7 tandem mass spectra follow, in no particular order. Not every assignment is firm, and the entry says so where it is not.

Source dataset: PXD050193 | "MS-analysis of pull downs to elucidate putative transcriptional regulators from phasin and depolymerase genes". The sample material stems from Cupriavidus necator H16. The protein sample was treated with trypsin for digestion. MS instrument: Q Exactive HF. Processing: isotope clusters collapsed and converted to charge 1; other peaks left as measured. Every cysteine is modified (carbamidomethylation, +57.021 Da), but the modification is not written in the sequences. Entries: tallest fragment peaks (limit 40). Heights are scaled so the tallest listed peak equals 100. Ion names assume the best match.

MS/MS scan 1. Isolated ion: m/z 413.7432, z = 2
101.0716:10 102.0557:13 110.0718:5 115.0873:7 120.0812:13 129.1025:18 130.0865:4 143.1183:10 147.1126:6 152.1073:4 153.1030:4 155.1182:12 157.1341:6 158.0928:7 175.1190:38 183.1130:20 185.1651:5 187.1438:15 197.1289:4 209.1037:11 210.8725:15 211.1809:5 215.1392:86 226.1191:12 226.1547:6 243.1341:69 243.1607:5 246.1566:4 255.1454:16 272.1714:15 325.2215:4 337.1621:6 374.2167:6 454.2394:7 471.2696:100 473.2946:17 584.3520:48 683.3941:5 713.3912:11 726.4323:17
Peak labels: 101.07 is immonium Q, 102.06 is immonium E, 158.09 is y_1-NH3, 175.12 is y_1, 215.14 is a_2, 226.12 is int. PQ, 243.13 is b_2, 246.16 is y_2, 374.22 is y_3, 454.24 is y_4-NH3, 471.27 is y_4, 584.35 is y_5, 713.39 is y_6
Putative peptide: LELPQAR (highly likely)
Modifications: none
Elemental formula: C36H63N11O11
Calculated mass: 825.4709 Da
Bond coverage: 6 of 6

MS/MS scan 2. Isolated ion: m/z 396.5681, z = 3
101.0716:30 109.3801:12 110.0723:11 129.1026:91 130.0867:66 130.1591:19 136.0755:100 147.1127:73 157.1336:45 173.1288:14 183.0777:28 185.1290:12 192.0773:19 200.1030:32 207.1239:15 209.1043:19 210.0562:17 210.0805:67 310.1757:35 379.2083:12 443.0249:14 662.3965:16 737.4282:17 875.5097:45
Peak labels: 101.07 is immonium Q, 129.10 is y_1-H2O, 130.09 is y_1-NH3, 136.08 is immonium Y, 147.11 is y_1, 157.13 is a_2, 185.13 is b_2, 200.10 is int. AQ, 310.18 is y_2, 662.40 is y_5, 875.51 is y_7
Putative peptide: IAQNVRPVYK (highly likely)
Modifications: none
Elemental formula: C54H90N16O14
Calculated mass: 1186.6822 Da
Bond coverage: 5 of 9

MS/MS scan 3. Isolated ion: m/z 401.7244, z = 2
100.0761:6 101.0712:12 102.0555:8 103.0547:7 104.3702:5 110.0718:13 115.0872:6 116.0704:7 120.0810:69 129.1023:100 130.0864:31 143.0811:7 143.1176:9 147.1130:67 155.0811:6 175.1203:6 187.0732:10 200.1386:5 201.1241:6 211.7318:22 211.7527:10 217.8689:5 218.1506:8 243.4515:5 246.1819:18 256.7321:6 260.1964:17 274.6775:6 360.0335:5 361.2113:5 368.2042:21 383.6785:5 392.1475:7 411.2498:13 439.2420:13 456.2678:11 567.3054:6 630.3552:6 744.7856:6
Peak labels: -
Putative peptide: none found

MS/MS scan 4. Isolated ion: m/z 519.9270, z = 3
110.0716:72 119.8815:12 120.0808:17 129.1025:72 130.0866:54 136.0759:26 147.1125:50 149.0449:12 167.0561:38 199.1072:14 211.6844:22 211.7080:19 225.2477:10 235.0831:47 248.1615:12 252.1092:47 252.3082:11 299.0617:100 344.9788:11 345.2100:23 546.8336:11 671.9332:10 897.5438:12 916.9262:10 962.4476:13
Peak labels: 110.07 is immonium H, 129.10 is y_1-H2O, 130.09 is y_1-NH3, 136.08 is immonium Y, 147.11 is y_1, 199.11 is int. PT, 235.08 is b_2-NH3, 248.16 is y_2, 252.11 is b_2, 345.21 is y_3
Putative peptide: NHLGDRDEYLPTK (highly likely)
Modifications: none
Elemental formula: C67H104N20O23
Calculated mass: 1556.7583 Da
Bond coverage: 4 of 12

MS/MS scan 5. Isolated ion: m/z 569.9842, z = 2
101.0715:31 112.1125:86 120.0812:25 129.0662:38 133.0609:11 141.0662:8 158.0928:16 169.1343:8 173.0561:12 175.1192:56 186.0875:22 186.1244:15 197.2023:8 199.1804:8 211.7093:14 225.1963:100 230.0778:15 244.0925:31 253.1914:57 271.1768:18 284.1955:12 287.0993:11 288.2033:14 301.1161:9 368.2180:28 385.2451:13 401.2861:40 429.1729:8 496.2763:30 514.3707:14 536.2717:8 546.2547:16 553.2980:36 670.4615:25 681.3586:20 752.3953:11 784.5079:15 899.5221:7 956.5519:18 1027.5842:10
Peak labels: -
Putative peptide: unknown

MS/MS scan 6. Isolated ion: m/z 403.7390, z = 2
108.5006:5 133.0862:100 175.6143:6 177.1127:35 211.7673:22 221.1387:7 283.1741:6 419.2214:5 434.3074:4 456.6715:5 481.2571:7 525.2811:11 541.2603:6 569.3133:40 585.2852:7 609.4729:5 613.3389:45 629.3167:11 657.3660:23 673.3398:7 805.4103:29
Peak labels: -
Putative peptide: not identified

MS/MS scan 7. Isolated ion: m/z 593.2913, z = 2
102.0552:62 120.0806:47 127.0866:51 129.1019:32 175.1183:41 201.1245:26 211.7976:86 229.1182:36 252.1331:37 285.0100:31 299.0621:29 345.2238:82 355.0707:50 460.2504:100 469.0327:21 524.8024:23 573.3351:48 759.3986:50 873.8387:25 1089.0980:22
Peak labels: -
Putative peptide: no confident match